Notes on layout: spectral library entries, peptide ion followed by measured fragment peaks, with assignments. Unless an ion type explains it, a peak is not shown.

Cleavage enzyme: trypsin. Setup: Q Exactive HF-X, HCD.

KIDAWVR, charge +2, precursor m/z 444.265
(101.109,8%) a_1+
(175.121,24%) y_1+
(214.194,4%) a_2+
(225.162,4%) b_2-NH3+
(242.189,6%) b_2+
(274.191,34%) y_2+
(357.216,5%) b_3+
(373.153,12%) int DAW
(435.751,29%) precursor-NH3++
(460.270,8%) y_3+
(531.310,38%) y_4+
(646.339,100%) y_5+
(759.425,63%) y_6+
Posterior probability: 99%

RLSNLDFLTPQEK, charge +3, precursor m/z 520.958
(101.072,5%) imm Q
(120.082,90%) imm F
(129.104,15%) y_1-H2O+
(130.088,15%) y_1-NH3+
(147.115,28%) y_1+
(187.147,7%) int LT-CO
(199.111,4%) int TP
(201.126,4%) int LS
(215.142,9%) int LT
(226.121,13%) int PQ
(228.137,5%) int NL
(229.121,4%) int LD
(233.168,9%) int FL-CO
(235.110,6%) int DF-CO
(251.140,8%) y_4++
(258.145,7%) y_2-H2O+
(261.162,5%) int FL
(263.105,3%) int DF
(276.159,12%) y_2+
(301.664,4%) y_5++
(350.198,3%) b_6++
(355.164,11%) int PQE
(357.227,4%) b_3+
(386.206,4%) y_3-H2O+
(387.193,8%) y_3-NH3+
(456.217,5%) int TPQE
(471.273,60%) b_4+
(501.273,74%) y_4+
(602.321,52%) y_5+
(682.360,6%) b_6-NH3+
(697.393,5%) y_6-H2O+
(699.387,100%) b_6+
(715.408,20%) y_6+
(846.457,39%) b_7+
(862.475,14%) y_7+
(959.533,9%) b_8+
(977.501,5%) y_8+
Posterior probability: 99%

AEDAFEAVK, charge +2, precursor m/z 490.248
(102.057,33%) imm E
(120.082,35%) imm F
(129.104,55%) y_1-H2O+
(130.088,17%) y_1-NH3+
(147.114,34%) y_1+
(173.095,100%) a_2+
(201.089,53%) b_2+
(246.185,10%) y_2+
(316.120,15%) b_3+
(317.222,18%) y_3+
(334.143,6%) int DAF
(348.161,14%) int AFE
(419.196,5%) int AFEA
(446.266,16%) y_4+
(534.226,21%) b_5+
(664.377,20%) y_6+
(779.403,79%) y_7+
(890.432,6%) y_8-H2O+
(908.441,6%) y_8+
Posterior probability: 99%

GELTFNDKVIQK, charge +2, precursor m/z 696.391
(101.073,18%) imm Q
(102.056,22%) imm E
(120.082,83%) imm F
(129.104,76%) y_1-H2O+
(130.088,38%) y_1-NH3+
(147.115,92%) y_1+
(159.079,28%) a_2+
(187.073,77%) b_2+
(257.164,30%) y_2-H2O+
(258.147,47%) y_2-NH3+
(275.174,38%) y_2+
(300.160,42%) b_3+
(383.199,25%) b_4-H2O+
(388.260,37%) y_3+
(401.208,33%) b_4+
(487.328,18%) y_4+
(496.288,29%) y_8++
(546.812,63%) y_9++
(603.357,58%) y_10++
(615.431,16%) y_5+
(687.378,32%) precursor-H2O++
(730.454,14%) y_6+
(844.504,52%) y_7+
(986.508,100%) b_9-H2O+
(991.569,65%) y_8+
(1004.521,33%) b_9+
(1092.614,61%) y_9+
(1205.704,14%) y_10+
Posterior probability: 99%